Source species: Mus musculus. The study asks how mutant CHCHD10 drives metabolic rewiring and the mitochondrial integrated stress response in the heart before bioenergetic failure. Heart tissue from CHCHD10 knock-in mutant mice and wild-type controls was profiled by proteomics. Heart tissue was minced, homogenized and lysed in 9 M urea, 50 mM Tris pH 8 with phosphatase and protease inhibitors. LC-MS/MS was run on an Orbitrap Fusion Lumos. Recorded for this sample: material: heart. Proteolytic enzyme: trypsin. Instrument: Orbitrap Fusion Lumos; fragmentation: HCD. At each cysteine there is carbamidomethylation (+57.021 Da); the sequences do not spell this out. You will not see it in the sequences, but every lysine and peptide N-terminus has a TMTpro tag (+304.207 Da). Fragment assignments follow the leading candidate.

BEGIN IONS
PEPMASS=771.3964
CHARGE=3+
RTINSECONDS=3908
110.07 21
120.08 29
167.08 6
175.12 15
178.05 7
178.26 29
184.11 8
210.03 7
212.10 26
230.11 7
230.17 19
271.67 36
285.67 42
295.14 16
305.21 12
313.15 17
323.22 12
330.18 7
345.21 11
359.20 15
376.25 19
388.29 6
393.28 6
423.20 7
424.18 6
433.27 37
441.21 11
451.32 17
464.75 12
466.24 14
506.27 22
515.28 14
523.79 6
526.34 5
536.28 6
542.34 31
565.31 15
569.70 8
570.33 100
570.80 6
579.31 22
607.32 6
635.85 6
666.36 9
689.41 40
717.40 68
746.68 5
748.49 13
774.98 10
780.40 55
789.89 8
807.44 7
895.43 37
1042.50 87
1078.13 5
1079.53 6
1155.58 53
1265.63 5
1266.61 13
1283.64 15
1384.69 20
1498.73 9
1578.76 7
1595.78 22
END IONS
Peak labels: [(175.12, "y1 +R"), (466.24, "y4 +GAY"), (565.31, "y5 +V"), (666.36, "y6 +T"), (780.40, "y7 +N"), (895.43, "y8 +D"), (1042.50, "y9 +F"), (1155.58, "y10 +L"), (1283.64, "y11 +Q"), (1384.69, "y12 +T"), (1498.73, "y13 +N"), (1595.78, "y14 +P"), (376.25, "b1 +A"), (433.27, "b2 +G"), (570.33, "b3 +H"), (285.67, "b3++"), (717.40, "b4 +F"), (359.20, "b4++"), (464.75, "b6++ +PN"), (515.28, "b7++ +T"), (579.31, "b8++ +Q"), (635.85, "b9++ +L"), (1265.63, "y11-H2O"), (1266.61, "y11-NH3"), (1578.76, "y14-NH3"), (789.89, "y14-NH3++"), (506.27, "b7-H2O++"), (570.80, "b8-NH3++"), (542.34, "a3"), (689.41, "a4"), (184.11, "internal-PN-CO"), (212.10, "internal-PN"), (230.11, "internal-TQ"), (295.14, "internal-PNT-H2O"), (313.15, "internal-PNT"), (441.21, "internal-PNTQ"), (110.07, "H immonium"), (120.08, "F immonium"), (305.21, "cleaved tag")]
Candidate: AGHFPNTQLFDNTVGAYR (0.99)
Modified residues: only the fixed ones | Calculated monoisotopic mass: 2311.1670 Da | Error: +0.2 ppm | Bonds covered: 15 of 17 | From protein: Transmembrane protein 223 (Tmem223, Q9CQE2) | Position in protein: 180-197 | Protein's organism: Mus musculus | Measured neutral mass: 2311.167 Da